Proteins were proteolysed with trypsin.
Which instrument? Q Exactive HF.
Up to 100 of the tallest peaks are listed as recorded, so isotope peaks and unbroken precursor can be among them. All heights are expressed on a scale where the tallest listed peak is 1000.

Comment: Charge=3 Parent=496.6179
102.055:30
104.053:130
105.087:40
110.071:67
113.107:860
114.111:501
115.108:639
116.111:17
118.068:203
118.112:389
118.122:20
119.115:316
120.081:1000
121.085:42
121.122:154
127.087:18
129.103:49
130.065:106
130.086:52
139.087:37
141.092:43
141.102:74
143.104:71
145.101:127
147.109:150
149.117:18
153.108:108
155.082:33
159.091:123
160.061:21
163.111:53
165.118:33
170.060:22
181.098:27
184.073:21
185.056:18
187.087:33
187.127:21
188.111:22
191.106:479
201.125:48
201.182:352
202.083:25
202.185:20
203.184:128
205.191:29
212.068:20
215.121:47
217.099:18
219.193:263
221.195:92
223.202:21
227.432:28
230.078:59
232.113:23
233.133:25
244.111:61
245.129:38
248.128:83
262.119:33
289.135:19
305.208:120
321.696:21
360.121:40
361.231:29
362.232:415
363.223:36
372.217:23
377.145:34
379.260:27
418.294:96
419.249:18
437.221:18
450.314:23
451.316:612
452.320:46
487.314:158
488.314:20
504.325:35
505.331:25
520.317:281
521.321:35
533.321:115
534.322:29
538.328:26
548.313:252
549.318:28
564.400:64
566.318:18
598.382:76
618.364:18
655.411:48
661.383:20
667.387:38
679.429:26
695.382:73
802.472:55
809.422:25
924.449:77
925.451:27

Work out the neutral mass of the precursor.
That works out to 1486.832 Da: (m/z − 1.00728) × 3.

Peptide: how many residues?
7 residues long.

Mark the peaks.
113.107 [reporter ion]; 115.108 [reporter ion]; 451.316 [y1]; 114.111 [reporter ion]; 362.232 [b1]; 118.112 [reporter ion]; 119.115 [reporter ion]; 520.317 [a2]; 548.313 [b2]; 121.122 [reporter ion]; 159.091 [imm. W]; 924.449 [b5]; 695.382 [b3]; 564.400 [y2]; 452.320 [y1 13C]; 667.387 [a3]; 521.321 [a2 13C]; 377.145 [internal FND]; 549.318 [b2 13C]; 925.451 [b5 13C]; 679.429 [y3]; 809.422 [b4]; 118.122 [reporter ion]; 116.111 [reporter ion]

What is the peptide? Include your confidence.
- (itraq8)-GWFNDIK(itraq8), 99%

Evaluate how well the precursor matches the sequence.
Referenced to the computed m/z of 496.6204, the error is -5.0 ppm.

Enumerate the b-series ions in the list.
b1, b2, b3, b4 and b5.

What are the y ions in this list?
y1, y2 and y3.

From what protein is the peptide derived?
Ig-like domain-containing protein (A0A8C2R3A3), residues 111 to 117 (shared; other genes: 4).